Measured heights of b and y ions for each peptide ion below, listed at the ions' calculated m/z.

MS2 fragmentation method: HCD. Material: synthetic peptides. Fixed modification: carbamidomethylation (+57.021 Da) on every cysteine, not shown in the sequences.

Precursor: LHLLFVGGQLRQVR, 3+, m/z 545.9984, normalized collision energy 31
175.12 31 y1
251.15 382 b2
274.19 3 y2
364.23 148 b3
402.25 6 y3
457.27 37 y8^2+
477.32 15 b4
506.80 59 y9^2+
558.35 2 y4
580.34 227 y10^2+
624.39 10 b5
636.88 535 y11^2+
671.43 2 y5
693.42 999 y12^2+
723.46 4 b6
761.95 22 y13^2+
913.53 2 y8
1012.60 2 y9

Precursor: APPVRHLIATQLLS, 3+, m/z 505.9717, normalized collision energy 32
106.05 238 y1
110.07 31 imm(H)
169.10 221 b2
219.13 178 y2
261.16 18 b5^2+
266.15 22 b3
386.23 137 b7^2+
442.78 229 b8^2+
478.30 367 b9^2+
521.32 39 b5
528.82 308 b10^2+
592.85 999 b11^2+
649.39 278 b12^2+
658.38 49 b6
771.46 103 b7
884.55 103 b8
955.58 39 b9
1056.63 77 b10
1184.69 50 b11

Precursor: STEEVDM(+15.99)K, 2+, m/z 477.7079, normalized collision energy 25
147.11 137 y1
189.09 798 b2
294.15 241 y2
318.13 40 b3
383.67 70 y6^2+
409.18 263 y3
434.19 171 y7^2+
447.17 80 b4
508.24 248 y4
546.24 19 b5
637.29 458 y5
766.33 999 y6
867.38 47 y7

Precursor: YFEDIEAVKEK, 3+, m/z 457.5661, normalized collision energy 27
147.11 99 y1
252.16 23 y4^2+
276.16 120 y2
287.68 82 y5^2+
311.14 241 b2
352.20 55 y6^2+
404.25 295 y3
408.74 198 y7^2+
440.18 39 b3
466.26 245 y8^2+
503.32 241 y4
530.78 882 y9^2+
555.21 160 b4
574.36 602 y5
604.31 999 y10^2+
668.29 36 b5
703.40 595 y6
797.34 22 b6
816.48 222 y7
931.51 378 y8
1060.55 79 y9

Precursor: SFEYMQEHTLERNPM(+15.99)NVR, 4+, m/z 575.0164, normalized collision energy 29
175.12 84 y1
235.11 428 b2
364.15 88 b3
451.73 52 y7^2+
516.26 35 y8^2+
535.27 36 y4
547.27 124 y13^3+
572.80 74 y9^2+
590.95 485 y14^3+
623.32 212 y10^2+
632.32 65 y5
645.31 935 y15^3+
688.32 999 y16^3+
691.85 283 y11^2+
737.34 101 y17^3+
756.37 281 y12^2+
820.40 264 y13^2+
885.92 206 y14^2+